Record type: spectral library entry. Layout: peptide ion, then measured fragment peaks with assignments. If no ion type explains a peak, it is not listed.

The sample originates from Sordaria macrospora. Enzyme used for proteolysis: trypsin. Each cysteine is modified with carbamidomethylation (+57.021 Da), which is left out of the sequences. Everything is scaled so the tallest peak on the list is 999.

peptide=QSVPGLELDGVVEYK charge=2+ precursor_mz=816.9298
- 129.102,55 "y1-H2O"
- 136.076,61 "Imm-Y"
- 147.112,58 "y1"
- 155.081,74 "int. PG"
- 198.087,124 "b2-H2O"
- 199.071,39 "b2-NH3"
- 216.098,173 "b2"
- 268.165,64 "int. PGL"
- 297.155,309 "b3-H2O"
- 298.140,36 "b3-NH3"
- 310.175,105 "y2"
- 315.166,213 "b3"
- 397.208,110 "int. PGLE"
- 439.218,34 "y3"
- 510.292,56 "int. PGLEL"
- 538.288,72 "y4"
- 625.320,89 "int. PGLELD"
- 659.848,262 "y12²⁺"
- 694.378,187 "y6"
- 807.914,58 "prec-H2O²⁺"
- 809.402,129 "y7"
- 922.487,142 "y8"
- 1051.527,163 "y9"
- 1164.605,40 "y10"
- 1221.642,105 "y11"
- 1300.672,39 "y12-H2O"
- 1318.681,999 "y12"
Confidence: 0.99

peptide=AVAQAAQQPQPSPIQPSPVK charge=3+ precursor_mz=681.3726
- 157.097,38 "int. PS-CO"
- 171.112,133 "b2"
- 185.092,40 "int. PS"
- 200.103,113 "int. AQ"
- 226.118,360 "int. QP"
- 242.149,56 "b3"
- 257.125,43 "int. QQ"
- 271.139,104 "int. AQA"
- 328.160,37 "int. AQQ"
- 339.202,52 "int. PIQ"
- 342.177,39 "int. AQAA"
- 343.234,82 "y3"
- 370.207,46 "b4"
- 399.200,73 "int. QAAQ"
- 424.217,52 "b5-NH3"
- 441.246,100 "b5"
- 512.281,88 "b6"
- 523.287,38 "int. PSPIQ"
- 527.319,280 "y5"
- 638.356,83 "y6-NH3"
- 640.340,89 "b7"
- 751.370,39 "b8-NH3"
- 768.401,172 "b8"
- 865.523,421 "y8"
- 952.553,35 "y9"
- 1049.600,999 "y10"
- 1274.702,79 "y12"
- 1275.715,101 "y12 M+1"
Confidence: 0.99

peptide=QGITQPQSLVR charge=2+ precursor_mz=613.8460
- 86.096,113 "Imm-L/I"
- 101.071,50 "a1"
- 158.093,16 "a2"
- 168.077,107 "b2-H2O"
- 169.061,20 "b2-NH3"
- 175.119,79 "y1"
- 186.087,119 "b2"
- 212.102,31 "int. TQ-H2O"
- 230.113,61 "int. TQ"
- 271.176,23 "a3"
- 274.186,31 "y2"
- 281.159,42 "b3-H2O"
- 282.145,97 "b3-NH3"
- 299.171,127 "b3"
- 350.211,37 "y6²⁺"
- 382.209,45 "b4-H2O"
- 383.192,110 "b4-NH3"
- 387.271,19 "y3"
- 400.218,13 "b4"
- 474.303,59 "y4"
- 510.267,48 "b5-H2O"
- 511.253,13 "b5-NH3"
- 602.361,36 "y5"
- 604.840,333 "prec-H2O²⁺"
- 682.389,29 "y6-NH3"
- 699.413,999 "y6"
- 810.440,49 "y7-NH3"
- 827.473,137 "y7"
- 928.524,427 "y8"
- 1041.603,71 "y9"
Confidence: 0.99